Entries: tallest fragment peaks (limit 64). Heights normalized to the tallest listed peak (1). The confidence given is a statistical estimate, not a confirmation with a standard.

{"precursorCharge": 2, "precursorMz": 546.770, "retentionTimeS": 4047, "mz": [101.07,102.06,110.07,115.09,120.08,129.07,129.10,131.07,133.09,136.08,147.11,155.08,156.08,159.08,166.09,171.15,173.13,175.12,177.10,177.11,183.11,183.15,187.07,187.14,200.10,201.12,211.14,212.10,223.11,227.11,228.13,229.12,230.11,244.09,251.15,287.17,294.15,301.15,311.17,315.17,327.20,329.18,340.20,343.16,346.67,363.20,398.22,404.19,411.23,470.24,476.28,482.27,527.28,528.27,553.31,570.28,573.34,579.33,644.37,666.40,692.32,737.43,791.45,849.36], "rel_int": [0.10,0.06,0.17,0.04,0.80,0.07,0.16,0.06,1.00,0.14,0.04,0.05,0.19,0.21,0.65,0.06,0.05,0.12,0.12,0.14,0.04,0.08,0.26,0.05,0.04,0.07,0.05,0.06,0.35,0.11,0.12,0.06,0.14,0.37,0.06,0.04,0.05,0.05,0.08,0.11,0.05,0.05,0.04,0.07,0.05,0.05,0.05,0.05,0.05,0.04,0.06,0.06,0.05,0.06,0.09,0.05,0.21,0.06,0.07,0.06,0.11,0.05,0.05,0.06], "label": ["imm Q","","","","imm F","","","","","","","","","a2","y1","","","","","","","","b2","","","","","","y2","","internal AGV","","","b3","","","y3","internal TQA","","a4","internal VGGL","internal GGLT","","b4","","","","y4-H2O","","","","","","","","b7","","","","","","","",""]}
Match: DAGVGGLTQAGF [99%]
Molecular formula: C47H73N13O17
Calculated mass: 1091.5247 Da
Backbone bonds with an ion: 7 of 11
Protein: Transcription factor E2-alpha (TCF3, P15923)
Protein positions: 114-125
Protein's organism: Homo sapiens
Observed mass: 1091.525 Da
Termini: one end was not made by the enzyme
Stretches of unproven order: D1-A2, G5-L7, T8-Q9

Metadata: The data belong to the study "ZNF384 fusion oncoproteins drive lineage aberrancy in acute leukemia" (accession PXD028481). The biological material was derived from Homo sapiens. Cleaved with trypsin. Peptides were fragmented with HCD and the spectra were recorded on Q Exactive.